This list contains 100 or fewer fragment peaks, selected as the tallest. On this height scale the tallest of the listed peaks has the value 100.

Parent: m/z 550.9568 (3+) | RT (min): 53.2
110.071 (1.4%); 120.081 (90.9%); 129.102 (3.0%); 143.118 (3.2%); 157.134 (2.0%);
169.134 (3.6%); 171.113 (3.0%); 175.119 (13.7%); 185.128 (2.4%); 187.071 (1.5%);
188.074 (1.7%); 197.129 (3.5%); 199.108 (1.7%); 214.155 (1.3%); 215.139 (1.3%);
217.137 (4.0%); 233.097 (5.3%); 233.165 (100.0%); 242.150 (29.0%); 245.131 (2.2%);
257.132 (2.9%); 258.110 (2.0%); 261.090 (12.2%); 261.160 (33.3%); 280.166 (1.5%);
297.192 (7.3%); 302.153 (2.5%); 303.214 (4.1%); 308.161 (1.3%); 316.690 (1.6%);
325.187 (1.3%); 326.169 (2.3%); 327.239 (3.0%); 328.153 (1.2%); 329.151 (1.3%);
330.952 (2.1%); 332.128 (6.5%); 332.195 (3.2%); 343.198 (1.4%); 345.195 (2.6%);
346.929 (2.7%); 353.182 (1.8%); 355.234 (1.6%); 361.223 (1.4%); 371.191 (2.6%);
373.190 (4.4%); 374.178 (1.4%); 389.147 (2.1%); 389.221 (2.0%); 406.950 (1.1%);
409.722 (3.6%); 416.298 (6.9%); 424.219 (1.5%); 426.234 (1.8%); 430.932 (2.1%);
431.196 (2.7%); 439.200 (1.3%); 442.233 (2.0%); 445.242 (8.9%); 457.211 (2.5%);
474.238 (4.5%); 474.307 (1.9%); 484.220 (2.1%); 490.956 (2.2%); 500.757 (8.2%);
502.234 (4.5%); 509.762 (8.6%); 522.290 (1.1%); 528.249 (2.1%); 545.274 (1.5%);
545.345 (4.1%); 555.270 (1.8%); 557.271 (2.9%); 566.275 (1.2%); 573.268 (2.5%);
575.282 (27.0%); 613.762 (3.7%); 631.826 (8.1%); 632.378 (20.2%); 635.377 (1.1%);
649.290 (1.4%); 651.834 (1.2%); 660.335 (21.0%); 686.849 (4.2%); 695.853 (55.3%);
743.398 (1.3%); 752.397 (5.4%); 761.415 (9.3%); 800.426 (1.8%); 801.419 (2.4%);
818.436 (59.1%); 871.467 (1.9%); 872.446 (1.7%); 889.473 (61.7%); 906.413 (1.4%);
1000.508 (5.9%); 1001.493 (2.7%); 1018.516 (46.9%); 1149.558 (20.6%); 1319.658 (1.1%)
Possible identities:
1. FLAGLMEAGESELKR: 99%
Modifications: none; Theoretical neutral mass: 1649.8447 Da; Intensity explained: 87%; Cleavages seen: 14 of 14; Organism: Homo sapiens; Observed mass: 1649.849 Da; Order not shown by the fragments: none
Fragment annotation: a2 at 233.17, immonium F at 120.08, y8 at 889.47, y7 at 818.44, y13++ at 695.85, y9 at 1018.52, b2 at 261.16, LAG internal at 242.15, y10++ at 575.28, y12++ at 660.34, y10 at 1149.56, y5 at 632.38, y1 at 175.12, ME internal at 261.09, y6 at 761.42, y8++ at 445.24, y9++ at 509.76, y9-H2O++ at 500.76, y11++ at 631.83, y3 at 416.30, MEA internal at 332.13, y9-H2O at 1000.51, y14++ at 752.40, ME-CO internal at 233.10, AGLM internal at 373.19, y13-H2O++ at 686.85, y2 at 303.21, y4 at 545.35, LM-CO internal at 217.14, y7++ at 409.72, b3 at 332.20, GL-CO internal at 143.12, GL internal at 171.11, GLME internal at 431.20, GLM internal at 302.15, LA internal at 185.13, LM internal at 245.13, MEAG internal at 389.15, EAG internal at 258.11, LA-CO internal at 157.13, b4 at 389.22, y8-H2O at 871.47, y7-H2O at 800.43, y5++ at 316.69, LAGL internal at 355.23, precursor-NH3+++ at 545.27, GE internal at 187.07, a4 at 361.22, LME internal at 374.18, y6-H2O at 743.40, y10-H2O++ at 566.28, y12 at 1319.66

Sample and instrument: Sampled organism(s): Homo sapiens. Enzyme used for proteolysis: trypsin. Acquired with HCD fragmentation.